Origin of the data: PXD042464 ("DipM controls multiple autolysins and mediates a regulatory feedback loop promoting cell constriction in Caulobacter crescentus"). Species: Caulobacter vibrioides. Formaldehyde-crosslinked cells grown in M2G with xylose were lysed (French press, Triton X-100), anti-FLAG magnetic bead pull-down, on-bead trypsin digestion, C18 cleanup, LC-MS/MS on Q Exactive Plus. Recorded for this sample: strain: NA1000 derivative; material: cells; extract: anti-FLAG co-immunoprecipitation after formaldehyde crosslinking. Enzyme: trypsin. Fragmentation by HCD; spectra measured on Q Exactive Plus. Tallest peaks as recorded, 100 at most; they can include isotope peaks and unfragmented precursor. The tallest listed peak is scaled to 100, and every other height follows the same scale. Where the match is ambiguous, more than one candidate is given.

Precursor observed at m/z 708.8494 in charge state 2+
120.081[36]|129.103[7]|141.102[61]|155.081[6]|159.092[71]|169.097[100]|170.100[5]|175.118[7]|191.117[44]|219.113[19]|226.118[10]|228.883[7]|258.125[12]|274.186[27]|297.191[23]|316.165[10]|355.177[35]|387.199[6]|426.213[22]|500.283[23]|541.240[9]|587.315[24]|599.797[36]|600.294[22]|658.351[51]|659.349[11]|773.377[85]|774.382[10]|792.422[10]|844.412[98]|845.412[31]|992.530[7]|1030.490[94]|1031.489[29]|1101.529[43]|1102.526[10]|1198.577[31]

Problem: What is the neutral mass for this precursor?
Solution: Applying (m/z − 1.00728) × 2 yields 1415.684 Da.

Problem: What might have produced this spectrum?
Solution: AFPAWADASPEVR
Reliability: confident, 99%

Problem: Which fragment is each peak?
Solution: 175.118: y1; 274.186: y2; 500.283: y4; 587.315: y5; 658.351: y6; 773.377: y7; 844.412: y8; 1030.490: y9; 1101.529: y10; 1198.577: y11; 599.797: y11++; 219.113: b2; 316.165: b3; 387.199: b4; 191.117: a2; 141.102: PA-CO internal; 169.097: PA internal; 258.125: AW internal; 355.177: PAW internal; 426.213: PAWA internal; 541.240: PAWAD internal; 120.081: F immonium; 159.092: W immonium; 170.100: PA internal isotope; 600.294: y11++ isotope; 659.349: y6 isotope; 774.382: y7 isotope; 845.412: y8 isotope; 1031.489: y9 isotope; 1102.526: y10 isotope

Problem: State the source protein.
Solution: Alpha-ketoglutaric semialdehyde dehydrogenase xylA (xylA, A0A0H3C801), residues 53 to 65.

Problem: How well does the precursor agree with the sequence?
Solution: The deviation from the calculated m/z of 708.8490 is +0.6 ppm.

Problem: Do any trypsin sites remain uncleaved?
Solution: There are none.